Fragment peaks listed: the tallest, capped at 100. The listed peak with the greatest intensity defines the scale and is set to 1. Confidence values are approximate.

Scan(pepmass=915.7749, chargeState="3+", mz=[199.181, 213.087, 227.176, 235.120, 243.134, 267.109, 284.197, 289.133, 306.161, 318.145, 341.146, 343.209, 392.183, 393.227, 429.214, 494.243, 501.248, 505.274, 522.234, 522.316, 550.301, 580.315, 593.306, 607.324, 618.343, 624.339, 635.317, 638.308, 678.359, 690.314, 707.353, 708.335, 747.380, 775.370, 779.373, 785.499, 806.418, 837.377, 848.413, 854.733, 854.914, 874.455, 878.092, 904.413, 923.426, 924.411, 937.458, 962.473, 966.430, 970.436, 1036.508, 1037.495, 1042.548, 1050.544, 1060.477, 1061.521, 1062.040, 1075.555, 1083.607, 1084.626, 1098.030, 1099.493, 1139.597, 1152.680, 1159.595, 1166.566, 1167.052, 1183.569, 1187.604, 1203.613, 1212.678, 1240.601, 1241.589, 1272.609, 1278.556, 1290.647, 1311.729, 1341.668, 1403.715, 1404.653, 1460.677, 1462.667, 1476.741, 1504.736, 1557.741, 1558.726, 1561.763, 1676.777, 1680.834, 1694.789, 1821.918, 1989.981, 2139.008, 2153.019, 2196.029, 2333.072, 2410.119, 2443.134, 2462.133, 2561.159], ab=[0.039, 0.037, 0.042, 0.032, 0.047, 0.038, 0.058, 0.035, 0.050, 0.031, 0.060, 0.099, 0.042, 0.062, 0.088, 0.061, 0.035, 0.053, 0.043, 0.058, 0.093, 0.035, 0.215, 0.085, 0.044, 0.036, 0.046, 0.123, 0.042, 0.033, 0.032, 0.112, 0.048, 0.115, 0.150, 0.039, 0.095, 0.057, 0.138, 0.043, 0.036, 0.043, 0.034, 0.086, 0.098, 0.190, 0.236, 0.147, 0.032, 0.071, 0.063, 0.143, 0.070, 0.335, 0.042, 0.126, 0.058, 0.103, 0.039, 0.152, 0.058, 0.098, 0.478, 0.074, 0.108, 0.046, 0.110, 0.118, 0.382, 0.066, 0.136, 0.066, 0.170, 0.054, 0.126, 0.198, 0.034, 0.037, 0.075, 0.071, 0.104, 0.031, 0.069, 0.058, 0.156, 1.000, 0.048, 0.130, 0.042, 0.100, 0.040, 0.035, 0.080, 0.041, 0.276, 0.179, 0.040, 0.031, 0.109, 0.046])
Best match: IAVEHGAQMIHPGYGFLSEN(deam)AEFAR
Certainty: 70%
Could also be: IAVEHGAQMIHPGYGFLSENAEFAR as its M+1 isotope, 30%
The extra dalton could be deamidation or an isotope peak.
Protein match: Pyruvate carboxylase (SMACR_05967, A0A8S8ZUM7) | Protein positions: 92-116 | Protein's organism: Sordaria macrospora | Observed mass: 2744.303 Da
Ions assigned, taking the likeliest candidate:
int. HP 235.120
int. EH 267.109
b3 284.197
int. PGY 318.145
y3 393.227
int. PGYGF 522.234
b5 550.301
y5 593.306
b6 607.324
int. PGYGFL 635.317
b7 678.359
y6-H2O 690.314
y6 708.335
b8 806.418
y7 837.377
b16^2+ 854.914
y8 924.411
b9 937.458
y9 1037.495
b10 1050.544
y10-H2O 1166.566
y21^2+ 1167.052
b11 1187.604
y11 1241.589
b13 1341.668
y12 1404.653
a14 1476.741
b14 1504.736
y14 1558.726
b15 1561.763
b17 1821.918
y19 2139.008
b20 2153.019
y20 2196.029
y21 2333.072
y22 2462.133

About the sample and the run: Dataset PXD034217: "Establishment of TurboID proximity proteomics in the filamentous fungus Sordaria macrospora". The material is from Sordaria macrospora. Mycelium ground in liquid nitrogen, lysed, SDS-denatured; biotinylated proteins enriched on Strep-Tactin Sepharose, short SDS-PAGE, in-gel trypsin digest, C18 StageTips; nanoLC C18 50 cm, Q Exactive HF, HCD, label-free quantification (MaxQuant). Conditions of this sample: material: mycelium; medium: Sordaria Westergaard's medium with 50 nM biotin and 40 mg/L arginine; time: 4 days growth; treatment: biotin boost 10 µM, 30 min; extract: biotin affinity purification (Strep-Tactin). The proteins had been digested by trypsin. Measurements were performed with Q Exactive HF as the instrument. Multiply charged fragments may be listed at their singly charged m/z, since the data were charge-deconvoluted.